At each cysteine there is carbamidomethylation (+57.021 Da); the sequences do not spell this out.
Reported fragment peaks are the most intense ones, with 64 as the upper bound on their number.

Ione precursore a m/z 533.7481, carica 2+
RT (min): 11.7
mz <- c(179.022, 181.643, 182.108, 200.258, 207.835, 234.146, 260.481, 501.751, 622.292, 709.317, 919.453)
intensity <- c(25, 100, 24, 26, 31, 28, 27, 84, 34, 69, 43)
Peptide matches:
  M[Oxidation]PISEVCSK | 0.99
Modified residues: oxidation on M1 | Chemical formula: C43H75N11O16S2 | Calculated monoisotopic mass: 1065.4835 Da | Explained intensity: 52% | Bonds covered: 4 of 8 | Neutral mass: 1065.482 Da | Order not fixed by the main ion series: P2-I3, E5-C7, S8-K9
Ions assigned: 234.146 is y2; 501.751 is prec-CH4SO 2+; 622.292 is y5; 709.317 is y6; 919.453 is y8

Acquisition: Sample: Saccharomyces cerevisiae. Sample details: strain: BY4741; material: isolated vacuoles; genotype: wild type; time: stationary phase. Protease: trypsin. The spectra come from Orbitrap Eclipse, and fragmentation was by HCD.